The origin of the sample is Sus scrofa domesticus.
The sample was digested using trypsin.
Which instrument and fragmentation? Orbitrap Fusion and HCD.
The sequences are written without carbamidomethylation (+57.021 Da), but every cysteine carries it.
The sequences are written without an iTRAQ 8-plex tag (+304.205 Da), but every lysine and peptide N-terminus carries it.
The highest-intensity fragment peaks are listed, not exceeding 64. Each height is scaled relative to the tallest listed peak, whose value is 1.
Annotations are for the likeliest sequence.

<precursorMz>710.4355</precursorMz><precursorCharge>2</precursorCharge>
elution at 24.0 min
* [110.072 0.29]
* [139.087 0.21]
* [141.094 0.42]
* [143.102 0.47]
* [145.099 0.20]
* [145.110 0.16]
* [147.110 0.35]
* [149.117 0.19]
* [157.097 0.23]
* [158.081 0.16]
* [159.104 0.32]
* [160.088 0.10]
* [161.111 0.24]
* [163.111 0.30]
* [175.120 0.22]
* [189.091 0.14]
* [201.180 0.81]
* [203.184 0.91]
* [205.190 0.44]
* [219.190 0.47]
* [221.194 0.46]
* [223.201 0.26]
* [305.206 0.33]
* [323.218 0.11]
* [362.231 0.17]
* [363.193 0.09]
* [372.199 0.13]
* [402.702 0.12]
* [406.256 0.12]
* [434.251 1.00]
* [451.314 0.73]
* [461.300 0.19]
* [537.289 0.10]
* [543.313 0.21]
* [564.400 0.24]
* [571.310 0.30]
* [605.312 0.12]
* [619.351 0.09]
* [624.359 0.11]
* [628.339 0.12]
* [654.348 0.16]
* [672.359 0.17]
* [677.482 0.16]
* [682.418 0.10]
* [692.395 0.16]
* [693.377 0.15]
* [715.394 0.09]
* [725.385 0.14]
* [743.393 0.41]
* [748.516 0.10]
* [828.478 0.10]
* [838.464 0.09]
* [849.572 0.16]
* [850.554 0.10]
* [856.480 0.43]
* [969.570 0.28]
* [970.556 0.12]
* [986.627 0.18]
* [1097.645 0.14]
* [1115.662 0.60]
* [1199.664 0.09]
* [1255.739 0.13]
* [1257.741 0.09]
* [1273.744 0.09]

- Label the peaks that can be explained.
  110.07,immonium H
363.19,b4-H2O 2+
372.20,b4 2+
406.26,a1
434.25,b1
451.31,y1
543.31,a2
564.40,y2
571.31,b2
654.35,b3-H2O
672.36,b3
677.48,y3
715.39,a4
725.39,b4-H2O
743.39,b4
748.52,y4
828.48,a5
838.46,b5-H2O
849.57,y5
856.48,b5
969.57,b6
986.63,y6

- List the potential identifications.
  1) EHTALLK [secure]

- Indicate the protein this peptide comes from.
  Leishmanolysin-like peptidase (LMLN, A0A8D1BCQ8), residues 28 to 34 (other genes whose proteins hold it: 19).

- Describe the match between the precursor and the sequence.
  Error -10.0 ppm vs. calculated m/z 710.4426.